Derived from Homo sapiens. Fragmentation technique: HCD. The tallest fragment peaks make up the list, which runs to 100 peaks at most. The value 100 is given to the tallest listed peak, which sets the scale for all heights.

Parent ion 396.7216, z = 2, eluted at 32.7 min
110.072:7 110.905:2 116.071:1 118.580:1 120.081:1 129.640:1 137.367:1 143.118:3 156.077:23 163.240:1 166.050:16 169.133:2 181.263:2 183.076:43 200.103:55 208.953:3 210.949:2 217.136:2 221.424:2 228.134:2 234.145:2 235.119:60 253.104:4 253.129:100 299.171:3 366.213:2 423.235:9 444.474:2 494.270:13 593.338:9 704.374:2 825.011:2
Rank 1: AQVAGLPH
Posterior probability: 99%
Alternatives: none
Calculated monoisotopic mass: 791.4290 Da; Precursor mass error: -0.4 ppm; Protein match: Intron Large complex component GCFC2 (GCFC2, P16383); Organism: Homo sapiens; Observed mass: 791.429 Da
Annotated peaks:
immonium H 110.072
y1 156.077
b2-NH3 183.076
b2 200.103
QV internal 228.134
y2-H2O 235.119
y2 253.129
b3 299.171
y3 366.213
y4 423.235
y5 494.270
y6 593.338
y7-NH3 704.374